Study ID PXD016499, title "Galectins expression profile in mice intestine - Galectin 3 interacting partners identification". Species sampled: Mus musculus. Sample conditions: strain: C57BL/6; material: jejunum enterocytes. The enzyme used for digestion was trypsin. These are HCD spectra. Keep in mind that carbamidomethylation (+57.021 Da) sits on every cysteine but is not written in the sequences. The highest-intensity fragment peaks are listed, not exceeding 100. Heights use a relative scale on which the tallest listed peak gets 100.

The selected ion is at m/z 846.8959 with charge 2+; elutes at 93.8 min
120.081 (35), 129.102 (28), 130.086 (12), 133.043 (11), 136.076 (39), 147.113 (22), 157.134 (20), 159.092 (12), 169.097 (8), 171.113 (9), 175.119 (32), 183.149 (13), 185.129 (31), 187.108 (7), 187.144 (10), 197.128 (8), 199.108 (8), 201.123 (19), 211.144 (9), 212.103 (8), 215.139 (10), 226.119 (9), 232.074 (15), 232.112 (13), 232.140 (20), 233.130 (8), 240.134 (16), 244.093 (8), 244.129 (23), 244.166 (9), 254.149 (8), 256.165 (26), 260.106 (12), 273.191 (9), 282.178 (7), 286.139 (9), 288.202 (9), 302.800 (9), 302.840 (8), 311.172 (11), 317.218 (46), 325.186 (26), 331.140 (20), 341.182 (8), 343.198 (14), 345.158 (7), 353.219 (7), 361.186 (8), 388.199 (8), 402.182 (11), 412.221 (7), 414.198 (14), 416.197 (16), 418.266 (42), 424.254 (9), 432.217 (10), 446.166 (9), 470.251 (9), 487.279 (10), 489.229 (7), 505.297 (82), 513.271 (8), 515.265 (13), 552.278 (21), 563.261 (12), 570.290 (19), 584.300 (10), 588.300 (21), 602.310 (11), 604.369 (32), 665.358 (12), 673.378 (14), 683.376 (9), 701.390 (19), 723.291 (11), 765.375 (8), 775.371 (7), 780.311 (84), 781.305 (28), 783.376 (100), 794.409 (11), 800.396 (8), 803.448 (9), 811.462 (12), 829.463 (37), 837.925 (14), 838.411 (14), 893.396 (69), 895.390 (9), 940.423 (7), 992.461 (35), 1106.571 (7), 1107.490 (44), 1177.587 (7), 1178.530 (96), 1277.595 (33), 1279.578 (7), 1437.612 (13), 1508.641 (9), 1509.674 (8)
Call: ALACVADVLGCMAEGR [firm]
Formula: C68H117N21O23S3
Calculated mass: 1691.7793 Da
Mass error: -1.2 ppm
Share of listed intensity explained: 35%
Bonds covered: 14 of 15
Protein's organism: Mus musculus
Precursor neutral mass: 1691.777 Da
Stretches of unproven order: A1-L2
Ions assigned: 133.043 is immonium C(cam) | 157.134 is a2 | 175.119 is y1 | 185.129 is b2 | 232.140 is y2 | 256.165 is b3 | 286.139 is internal-VAD | 331.140 is internal-ACV | 345.158 is internal-LAC | 361.186 is y3 | 388.199 is a4 | 402.182 is internal-ACVA | 416.197 is b4 | 432.217 is y4 | 515.265 is b5 | 563.261 is y5 | 723.291 is y6 | 780.311 is y7 | 800.396 is b8 | 893.396 is y8 | 992.461 is y9 | 1107.490 is y10 | 1178.530 is y11 | 1277.595 is y12 | 1437.612 is y13